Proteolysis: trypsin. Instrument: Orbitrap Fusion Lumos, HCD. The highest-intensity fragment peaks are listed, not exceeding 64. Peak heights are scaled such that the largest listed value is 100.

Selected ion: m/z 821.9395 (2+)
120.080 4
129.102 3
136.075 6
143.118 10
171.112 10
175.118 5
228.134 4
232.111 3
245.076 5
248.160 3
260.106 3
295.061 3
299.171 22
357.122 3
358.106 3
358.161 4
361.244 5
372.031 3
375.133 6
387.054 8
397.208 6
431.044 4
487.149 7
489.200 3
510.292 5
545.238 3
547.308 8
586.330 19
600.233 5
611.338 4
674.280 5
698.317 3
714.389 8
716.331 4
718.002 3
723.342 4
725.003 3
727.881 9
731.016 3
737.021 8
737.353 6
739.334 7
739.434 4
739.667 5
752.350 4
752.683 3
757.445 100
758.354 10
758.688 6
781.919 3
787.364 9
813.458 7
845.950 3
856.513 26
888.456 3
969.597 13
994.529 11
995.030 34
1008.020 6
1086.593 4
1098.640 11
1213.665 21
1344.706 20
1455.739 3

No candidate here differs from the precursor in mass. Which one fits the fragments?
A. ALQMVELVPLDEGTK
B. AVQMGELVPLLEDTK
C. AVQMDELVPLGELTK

Answer C: AVQMDELVPLGELTK. b and y ions matched: 1 for A, 5 for B and 14 for C.

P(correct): 99%
Marked peaks: 248.16 = y2 | 361.24 = y3 | 547.31 = y5 | 757.45 = y7 | 856.51 = y8 | 969.60 = y9 | 1098.64 = y10 | 1213.67 = y11 | 1344.71 = y12 | 171.11 = b2 | 299.17 = b3 | 545.24 = b5 | 674.28 = b6 | 787.36 = b7 | 129.10 = y1-H2O | 739.43 = y7-H2O | 1455.74 = y13-NH3 | 727.88 = y13-H2O 2+ | 143.12 = a2 | 228.13 = VQ internal | 232.11 = QM-CO internal | 245.08 = DE internal | 260.11 = QM internal | 358.16 = DEL internal | 375.13 = QMD internal | 397.21 = PLGE internal | 489.20 = MDEL internal | 510.29 = PLGEL internal | 611.34 = PLGELT internal